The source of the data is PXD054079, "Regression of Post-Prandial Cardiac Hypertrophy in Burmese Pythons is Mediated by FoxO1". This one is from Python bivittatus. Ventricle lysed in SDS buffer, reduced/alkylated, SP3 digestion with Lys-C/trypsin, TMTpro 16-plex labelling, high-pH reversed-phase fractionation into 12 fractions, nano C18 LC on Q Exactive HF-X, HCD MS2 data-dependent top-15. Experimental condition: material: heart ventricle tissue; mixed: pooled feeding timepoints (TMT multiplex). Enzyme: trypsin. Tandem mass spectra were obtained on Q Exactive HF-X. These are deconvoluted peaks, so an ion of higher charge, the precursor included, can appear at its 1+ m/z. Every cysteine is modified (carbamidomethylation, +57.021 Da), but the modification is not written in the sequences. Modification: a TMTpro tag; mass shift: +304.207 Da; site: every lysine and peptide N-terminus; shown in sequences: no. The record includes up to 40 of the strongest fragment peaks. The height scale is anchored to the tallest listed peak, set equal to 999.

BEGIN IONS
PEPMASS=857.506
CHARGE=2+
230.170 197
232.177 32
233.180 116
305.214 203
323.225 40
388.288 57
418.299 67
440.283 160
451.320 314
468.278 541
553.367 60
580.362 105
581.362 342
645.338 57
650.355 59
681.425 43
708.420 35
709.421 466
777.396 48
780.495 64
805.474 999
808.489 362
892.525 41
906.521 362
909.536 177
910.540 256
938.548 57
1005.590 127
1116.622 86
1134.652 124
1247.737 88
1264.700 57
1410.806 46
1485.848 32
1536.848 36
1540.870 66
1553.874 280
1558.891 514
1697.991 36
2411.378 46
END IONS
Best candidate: YIQVTPQEK
Chance of being right: 99%
Runners-up: none close
Elemental formula: C66[13C]14H130N14[15N]4O22; Matched intensity: 66%; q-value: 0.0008; Neutral mass: 1712.997 Da
Fragment assignments:
mz,ion
451.320,y1
580.362,y2
708.420,y3
805.474,y4
906.521,y5
1005.590,y6
468.278,b1
581.362,b2
709.421,b3
808.489,b4
909.536,b5
1134.652,b7
440.283,a1
553.367,a2
681.425,a3
780.495,a4
305.214,intact tag